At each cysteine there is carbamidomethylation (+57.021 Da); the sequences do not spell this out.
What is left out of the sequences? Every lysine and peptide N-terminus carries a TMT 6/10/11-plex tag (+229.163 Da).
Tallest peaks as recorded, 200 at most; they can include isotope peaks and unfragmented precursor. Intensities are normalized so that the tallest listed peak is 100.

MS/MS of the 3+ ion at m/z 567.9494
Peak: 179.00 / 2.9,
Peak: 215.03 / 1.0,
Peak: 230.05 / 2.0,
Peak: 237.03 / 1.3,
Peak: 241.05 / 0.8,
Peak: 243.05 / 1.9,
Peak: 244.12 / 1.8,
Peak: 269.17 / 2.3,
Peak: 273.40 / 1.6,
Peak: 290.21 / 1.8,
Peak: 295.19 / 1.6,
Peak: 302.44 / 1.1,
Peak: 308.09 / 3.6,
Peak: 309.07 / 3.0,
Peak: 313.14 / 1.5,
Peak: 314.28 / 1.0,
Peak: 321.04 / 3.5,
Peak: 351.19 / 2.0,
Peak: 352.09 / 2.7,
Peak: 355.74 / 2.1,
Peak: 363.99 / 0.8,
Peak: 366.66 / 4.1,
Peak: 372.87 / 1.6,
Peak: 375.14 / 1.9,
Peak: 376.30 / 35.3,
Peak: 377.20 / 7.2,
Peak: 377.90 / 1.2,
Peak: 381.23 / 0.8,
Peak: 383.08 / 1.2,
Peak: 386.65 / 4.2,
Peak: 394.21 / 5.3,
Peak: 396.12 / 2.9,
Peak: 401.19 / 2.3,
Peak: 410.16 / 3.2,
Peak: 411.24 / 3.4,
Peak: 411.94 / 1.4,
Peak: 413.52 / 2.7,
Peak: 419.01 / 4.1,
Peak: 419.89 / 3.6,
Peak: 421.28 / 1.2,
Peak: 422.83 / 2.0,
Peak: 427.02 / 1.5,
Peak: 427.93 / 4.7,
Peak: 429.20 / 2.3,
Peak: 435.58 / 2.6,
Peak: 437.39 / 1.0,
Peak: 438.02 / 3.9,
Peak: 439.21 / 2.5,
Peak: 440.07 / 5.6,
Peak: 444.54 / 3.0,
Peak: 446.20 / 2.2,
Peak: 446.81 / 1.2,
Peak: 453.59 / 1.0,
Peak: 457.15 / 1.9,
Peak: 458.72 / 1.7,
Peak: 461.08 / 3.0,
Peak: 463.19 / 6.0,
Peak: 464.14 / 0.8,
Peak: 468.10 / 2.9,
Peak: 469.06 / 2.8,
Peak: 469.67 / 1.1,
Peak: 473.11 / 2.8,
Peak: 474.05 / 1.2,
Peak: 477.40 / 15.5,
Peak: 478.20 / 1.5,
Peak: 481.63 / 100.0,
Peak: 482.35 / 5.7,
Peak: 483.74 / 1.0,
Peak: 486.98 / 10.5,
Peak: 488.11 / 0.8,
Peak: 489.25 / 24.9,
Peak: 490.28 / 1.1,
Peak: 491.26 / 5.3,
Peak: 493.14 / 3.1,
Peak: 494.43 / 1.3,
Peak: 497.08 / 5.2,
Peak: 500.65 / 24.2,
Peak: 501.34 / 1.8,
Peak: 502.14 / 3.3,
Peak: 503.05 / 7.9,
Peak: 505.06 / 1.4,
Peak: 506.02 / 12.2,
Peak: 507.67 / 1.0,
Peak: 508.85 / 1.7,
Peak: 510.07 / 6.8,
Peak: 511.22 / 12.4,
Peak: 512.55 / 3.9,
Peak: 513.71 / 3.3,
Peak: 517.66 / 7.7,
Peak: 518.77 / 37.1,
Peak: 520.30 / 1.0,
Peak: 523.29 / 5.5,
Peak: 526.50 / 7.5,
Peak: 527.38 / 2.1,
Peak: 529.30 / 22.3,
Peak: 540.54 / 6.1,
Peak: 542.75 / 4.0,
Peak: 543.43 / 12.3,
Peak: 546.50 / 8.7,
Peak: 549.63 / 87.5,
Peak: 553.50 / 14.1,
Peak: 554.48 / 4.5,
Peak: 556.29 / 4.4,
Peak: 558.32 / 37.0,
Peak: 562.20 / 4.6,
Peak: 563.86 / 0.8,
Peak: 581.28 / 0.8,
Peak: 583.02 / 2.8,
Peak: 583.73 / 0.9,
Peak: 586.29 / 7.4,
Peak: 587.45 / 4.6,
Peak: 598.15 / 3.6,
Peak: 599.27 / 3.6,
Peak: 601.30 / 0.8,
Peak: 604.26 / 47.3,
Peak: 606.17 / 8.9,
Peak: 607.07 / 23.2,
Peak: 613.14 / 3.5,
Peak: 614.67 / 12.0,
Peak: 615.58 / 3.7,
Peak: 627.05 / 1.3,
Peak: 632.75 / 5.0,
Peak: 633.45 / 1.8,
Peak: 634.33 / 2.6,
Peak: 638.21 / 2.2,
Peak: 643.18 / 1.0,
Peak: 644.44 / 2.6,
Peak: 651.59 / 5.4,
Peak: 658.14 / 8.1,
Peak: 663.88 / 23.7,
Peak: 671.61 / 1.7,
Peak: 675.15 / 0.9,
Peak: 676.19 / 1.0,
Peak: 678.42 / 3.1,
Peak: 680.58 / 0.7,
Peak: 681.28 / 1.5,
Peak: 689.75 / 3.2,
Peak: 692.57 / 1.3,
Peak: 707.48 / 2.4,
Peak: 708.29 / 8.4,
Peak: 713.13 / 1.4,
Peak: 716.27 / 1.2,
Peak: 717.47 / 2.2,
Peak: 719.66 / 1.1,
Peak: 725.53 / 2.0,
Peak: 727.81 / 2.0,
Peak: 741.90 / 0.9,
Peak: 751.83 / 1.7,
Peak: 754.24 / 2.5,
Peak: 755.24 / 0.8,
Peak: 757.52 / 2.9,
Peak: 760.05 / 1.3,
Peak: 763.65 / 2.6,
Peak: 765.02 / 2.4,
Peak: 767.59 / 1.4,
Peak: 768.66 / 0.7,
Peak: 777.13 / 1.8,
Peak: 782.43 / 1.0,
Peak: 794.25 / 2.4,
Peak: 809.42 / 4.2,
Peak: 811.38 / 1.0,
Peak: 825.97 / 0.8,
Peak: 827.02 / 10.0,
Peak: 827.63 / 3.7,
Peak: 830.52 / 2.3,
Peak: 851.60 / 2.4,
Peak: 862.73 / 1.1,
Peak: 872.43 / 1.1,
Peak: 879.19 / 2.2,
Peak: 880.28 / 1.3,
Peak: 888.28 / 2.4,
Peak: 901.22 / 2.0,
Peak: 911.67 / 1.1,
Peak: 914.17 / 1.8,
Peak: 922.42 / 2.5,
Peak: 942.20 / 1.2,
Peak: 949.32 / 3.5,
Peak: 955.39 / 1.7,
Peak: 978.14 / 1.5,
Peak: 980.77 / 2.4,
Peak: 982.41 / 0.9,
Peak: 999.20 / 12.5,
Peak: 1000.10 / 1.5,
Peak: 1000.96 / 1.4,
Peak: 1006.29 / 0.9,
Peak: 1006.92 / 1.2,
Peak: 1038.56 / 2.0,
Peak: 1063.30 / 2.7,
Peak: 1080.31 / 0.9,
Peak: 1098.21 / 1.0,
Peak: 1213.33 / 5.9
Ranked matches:
* DS(ph)LSDDGVDLK | 0.70
* DSLS(ph)DDGVDLK | 0.30
The site of the modification is ambiguous.
Source protein: Tyrosine-protein kinase Lyn (LYN, P07948); Position in protein: 10-20; Taxon: Homo sapiens; Measured neutral mass: 1700.826 Da
Assignments for the leading candidate: 376.30 is y1, 377.20 is y1 iso1, 486.98 is y7-H2O^2+ or y7-NH3^2+, 489.25 is y2, 490.28 is y2 iso1, 500.65 is b8-H3PO4^2+ or b7^2+, 549.63 is b8^2+, 558.32 is b9-H3PO4^2+, 604.26 is y3, 607.07 is b9^2+ or b3-H2O, 614.67 is b10-H3PO4^2+, 663.88 is b10^2+, 827.02 is b5, 999.20 is b7, 1000.10 is b7 iso1, 1213.33 is b9

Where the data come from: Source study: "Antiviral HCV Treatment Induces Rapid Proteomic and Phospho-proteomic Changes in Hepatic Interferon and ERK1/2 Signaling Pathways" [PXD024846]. Sample: Homo sapiens. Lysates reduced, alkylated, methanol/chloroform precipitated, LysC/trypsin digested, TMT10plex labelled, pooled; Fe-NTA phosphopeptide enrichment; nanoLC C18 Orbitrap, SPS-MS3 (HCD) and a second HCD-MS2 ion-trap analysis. The sample: material: liver biopsy; clinical group: chronic hepatitis C virus infection; treatment: before and after direct-acting antiviral therapy mixed in TMT plex. The instrument in this experiment was Orbitrap Fusion. Fragment tolerance: 0.5 m/z.